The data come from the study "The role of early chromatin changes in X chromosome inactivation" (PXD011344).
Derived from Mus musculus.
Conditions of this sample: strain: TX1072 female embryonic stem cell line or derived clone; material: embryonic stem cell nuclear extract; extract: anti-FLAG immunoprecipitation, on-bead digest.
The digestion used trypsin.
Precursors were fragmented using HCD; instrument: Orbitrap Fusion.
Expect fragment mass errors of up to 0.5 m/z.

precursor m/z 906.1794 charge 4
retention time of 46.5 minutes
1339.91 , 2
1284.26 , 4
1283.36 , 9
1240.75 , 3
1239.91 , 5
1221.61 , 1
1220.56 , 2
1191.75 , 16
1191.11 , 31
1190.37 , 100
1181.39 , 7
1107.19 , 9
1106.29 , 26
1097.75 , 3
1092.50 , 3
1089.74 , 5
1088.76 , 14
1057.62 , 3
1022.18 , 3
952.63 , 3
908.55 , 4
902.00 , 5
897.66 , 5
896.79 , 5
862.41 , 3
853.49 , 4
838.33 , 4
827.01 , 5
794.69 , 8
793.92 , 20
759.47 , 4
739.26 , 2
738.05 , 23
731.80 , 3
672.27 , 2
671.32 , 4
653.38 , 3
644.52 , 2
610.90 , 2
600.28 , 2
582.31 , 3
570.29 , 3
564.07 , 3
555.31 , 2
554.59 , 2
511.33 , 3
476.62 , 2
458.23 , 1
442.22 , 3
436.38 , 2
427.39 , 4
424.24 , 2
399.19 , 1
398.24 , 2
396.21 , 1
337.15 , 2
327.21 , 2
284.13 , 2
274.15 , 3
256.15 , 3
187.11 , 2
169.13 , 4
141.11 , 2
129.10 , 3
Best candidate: GDTPASAAGDTLSVPAPAVQHEDTIKTECPNTNEGK (0.90)
PTMs: none | Elemental formula: C150H241N43O59S | Mass error: -0.4 ppm | Explained intensity: 56% | Backbone bonds with an ion: 14 of 35 | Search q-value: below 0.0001 | Order taken from the database: G1-T3, P4-A5, S6-A7, G9-L12, P15-A16, P17-A18, V19-Q20, H21-I25, T27-E28, P30-K36
Annotated peaks: 129.10 = y1-H2O, 256.15 = b3-H2O, 274.15 = b3, 424.24 = b5-H2O, 442.22 = b5, 511.33 = b6-H2O, 582.31 = b7-H2O, 600.28 = b7, 653.38 = b8-H2O, 671.32 = b8, 672.27 = b8 13C, 738.05 = y20³⁺, 759.47 = y7, 793.92 = y22³⁺, 862.41 = y8, 908.55 = y16²⁺, 1022.18 = y18²⁺, 1092.50 = y10, 1106.29 = y20²⁺, 1190.37 = y22²⁺, 1220.56 = y11, 1221.61 = y11 13C, 1239.91 = y23²⁺, 1283.36 = y24²⁺